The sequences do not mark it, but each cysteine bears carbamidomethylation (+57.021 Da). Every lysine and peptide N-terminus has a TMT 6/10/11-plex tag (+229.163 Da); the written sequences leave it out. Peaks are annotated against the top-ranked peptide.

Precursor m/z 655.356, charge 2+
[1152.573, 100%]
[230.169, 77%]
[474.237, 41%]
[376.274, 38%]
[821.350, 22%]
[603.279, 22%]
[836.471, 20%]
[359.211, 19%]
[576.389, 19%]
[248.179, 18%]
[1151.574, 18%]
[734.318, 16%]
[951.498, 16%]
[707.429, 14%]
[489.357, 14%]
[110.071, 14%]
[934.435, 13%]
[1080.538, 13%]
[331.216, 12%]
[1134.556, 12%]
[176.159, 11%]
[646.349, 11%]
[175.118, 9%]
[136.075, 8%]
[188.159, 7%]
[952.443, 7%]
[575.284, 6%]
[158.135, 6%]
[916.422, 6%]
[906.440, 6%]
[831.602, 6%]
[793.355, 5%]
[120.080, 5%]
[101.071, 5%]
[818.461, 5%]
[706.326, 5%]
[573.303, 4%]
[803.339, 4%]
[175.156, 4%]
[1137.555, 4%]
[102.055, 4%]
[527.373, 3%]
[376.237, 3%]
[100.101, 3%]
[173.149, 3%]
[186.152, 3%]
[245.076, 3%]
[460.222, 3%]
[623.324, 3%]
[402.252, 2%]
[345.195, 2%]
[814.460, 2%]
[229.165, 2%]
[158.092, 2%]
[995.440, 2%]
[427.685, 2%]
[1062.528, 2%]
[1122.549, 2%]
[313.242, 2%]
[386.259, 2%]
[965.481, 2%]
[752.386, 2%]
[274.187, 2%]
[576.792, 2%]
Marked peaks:
  376.274 y1
  489.357 y2
  576.389 y3
  707.429 y4
  836.471 y5
  951.498 y6
  359.211 b1
  474.237 b2
  603.279 b3
  734.318 b4
  821.350 b5
  934.435 b6
  818.461 y5-H2O
  803.339 b5-H2O
  916.422 b6-H2O
  331.216 a1
  575.284 a3
  706.326 a4
  793.355 a5
  906.440 a6
  646.349 prec-H2O^2
  245.076 internal DE
  102.055 imm. E
  230.169 tag ion
Assignment: EDEMSLK [99%]
Modifications: only the fixed ones; Chemical formula: C50[13C]8H98N10[15N]2O19S; Bonds covered: 6 of 6; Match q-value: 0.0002; Protein match: Proteasome subunit alpha type-4 (NEMVEDRAFT_v1g148426, A7T700); Order taken from the database: none

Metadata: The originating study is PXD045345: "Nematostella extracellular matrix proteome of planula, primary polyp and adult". Sample origin: Nematostella vectensis. Conditions of this sample: material: decellularized mesoglea (extracellular matrix). Cleavage enzyme: trypsin. Spectrometer: Q Exactive.